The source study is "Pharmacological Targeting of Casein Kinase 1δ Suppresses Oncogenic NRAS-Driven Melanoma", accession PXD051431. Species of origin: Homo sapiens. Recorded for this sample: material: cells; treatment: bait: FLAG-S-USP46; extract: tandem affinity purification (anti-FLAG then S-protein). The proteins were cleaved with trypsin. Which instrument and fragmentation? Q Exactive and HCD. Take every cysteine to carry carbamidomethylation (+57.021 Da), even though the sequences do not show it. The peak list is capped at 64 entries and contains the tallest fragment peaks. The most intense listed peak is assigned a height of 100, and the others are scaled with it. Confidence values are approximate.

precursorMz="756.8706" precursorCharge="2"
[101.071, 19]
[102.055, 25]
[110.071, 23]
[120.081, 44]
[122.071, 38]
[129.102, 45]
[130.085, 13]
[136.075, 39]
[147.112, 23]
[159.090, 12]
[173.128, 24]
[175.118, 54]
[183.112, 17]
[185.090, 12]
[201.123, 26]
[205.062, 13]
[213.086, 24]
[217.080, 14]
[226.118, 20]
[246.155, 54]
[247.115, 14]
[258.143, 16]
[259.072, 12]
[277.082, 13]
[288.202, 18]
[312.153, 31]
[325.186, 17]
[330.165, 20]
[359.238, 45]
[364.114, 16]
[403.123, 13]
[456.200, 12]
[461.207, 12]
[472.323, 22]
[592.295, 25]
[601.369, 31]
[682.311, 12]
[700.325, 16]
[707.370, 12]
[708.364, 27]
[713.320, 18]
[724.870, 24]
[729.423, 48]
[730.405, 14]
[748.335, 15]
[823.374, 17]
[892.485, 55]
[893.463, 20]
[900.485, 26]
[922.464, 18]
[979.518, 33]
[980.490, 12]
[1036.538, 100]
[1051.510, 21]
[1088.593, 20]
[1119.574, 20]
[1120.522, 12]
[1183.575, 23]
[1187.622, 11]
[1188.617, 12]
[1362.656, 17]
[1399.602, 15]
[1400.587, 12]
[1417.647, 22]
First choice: ISEM[Oxidation]GSYQELLAR (confidence 0.99)
Mods: oxidation on M4
Elemental formula: C64H105N17O23S
Monoisotopic mass: 1511.7290 Da
Mass error: -1.6 ppm
Bonds covered: 12 of 12
Protein: Multidrug resistance-associated protein 1 (ABCC1, P33527)
Location: 846-858
Organism: Homo sapiens
Measured neutral mass: 1511.727 Da
Ions assigned: Q immonium at 101.07; E immonium at 102.06; Y immonium at 136.08; a2+ at 173.13; y1+ at 175.12; b2-H2O+ at 183.11; b2+ at 201.12; int M[Oxidation]G at 205.06; int SE at 217.08; y2+ at 246.16; int EM[Oxidation]-H2O at 259.07; int EM[Oxidation] at 277.08; b3-H2O+ at 312.15; b3+ at 330.17; y3+ at 359.24; int SEM[Oxidation] at 364.11; y4+ at 472.32; y10++ at 592.30; y5+ at 601.37; y12++ at 700.33; p-CH4SO++ at 724.87; y6+ at 729.42; y7+ at 892.49; y8+ at 979.52; y9+ at 1036.54; y10-CH4SO+ at 1119.57; y10+ at 1183.58